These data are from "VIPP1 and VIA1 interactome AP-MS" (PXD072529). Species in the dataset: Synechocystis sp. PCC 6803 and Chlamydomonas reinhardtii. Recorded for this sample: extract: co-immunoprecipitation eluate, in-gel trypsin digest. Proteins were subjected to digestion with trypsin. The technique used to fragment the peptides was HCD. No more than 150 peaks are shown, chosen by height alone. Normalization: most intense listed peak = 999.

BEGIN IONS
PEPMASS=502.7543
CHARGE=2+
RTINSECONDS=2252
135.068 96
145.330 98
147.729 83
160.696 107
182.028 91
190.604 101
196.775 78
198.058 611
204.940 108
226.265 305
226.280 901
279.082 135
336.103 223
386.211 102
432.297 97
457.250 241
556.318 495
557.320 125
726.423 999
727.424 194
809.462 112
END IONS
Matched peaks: 386.21: y3+ +NPR; 457.25: y4+ +A; 556.32: y5+ +V; 726.42: y7+ +GI; 279.08: b2+ +MM[Oxidation]; 336.10: b3+ +G; 809.46: y8-CH4SO+; 557.32: y5+ isotope; 727.42: y7+ isotope
Assignment: MM[Oxidation]GIVANPR
Confidence: possible
Could also be: M[Oxidation]MGIVANPR, possible
Neutral mass: 1003.494 Da